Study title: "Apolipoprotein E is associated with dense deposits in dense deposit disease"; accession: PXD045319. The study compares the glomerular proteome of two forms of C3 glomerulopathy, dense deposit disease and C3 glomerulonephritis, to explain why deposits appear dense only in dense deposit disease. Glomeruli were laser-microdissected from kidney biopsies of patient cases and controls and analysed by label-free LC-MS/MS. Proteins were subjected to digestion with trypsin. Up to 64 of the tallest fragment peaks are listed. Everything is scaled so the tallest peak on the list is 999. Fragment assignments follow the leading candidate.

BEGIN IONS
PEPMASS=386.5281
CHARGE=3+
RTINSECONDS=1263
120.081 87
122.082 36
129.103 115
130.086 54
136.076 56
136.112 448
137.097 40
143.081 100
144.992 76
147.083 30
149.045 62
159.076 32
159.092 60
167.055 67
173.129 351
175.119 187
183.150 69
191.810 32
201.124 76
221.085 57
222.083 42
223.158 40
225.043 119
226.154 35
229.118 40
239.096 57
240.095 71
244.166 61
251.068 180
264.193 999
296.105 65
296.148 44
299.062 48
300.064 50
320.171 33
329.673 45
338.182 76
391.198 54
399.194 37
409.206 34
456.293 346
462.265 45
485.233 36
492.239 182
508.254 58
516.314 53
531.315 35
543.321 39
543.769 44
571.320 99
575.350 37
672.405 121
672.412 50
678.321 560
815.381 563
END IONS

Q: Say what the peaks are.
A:
ion	m/z
b2	143.081
immonium W	159.092
y1	175.119
SLH-H2O internal	320.171
SLH internal	338.182
y3	391.198
y4	492.239
y8^2+	508.254
y9^2+	543.769
y5	678.321
y6	815.381

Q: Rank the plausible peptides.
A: AASLHWTSER (prob. 99%)

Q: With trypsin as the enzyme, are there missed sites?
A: There are none.

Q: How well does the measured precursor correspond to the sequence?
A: Compared with the calculated m/z (386.5281), the error amounts to 0.0 ppm.

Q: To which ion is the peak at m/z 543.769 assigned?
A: Peak m/z 543.769 -> y9^2+: the last 9 residues (ASLHWTSER), charge 2+.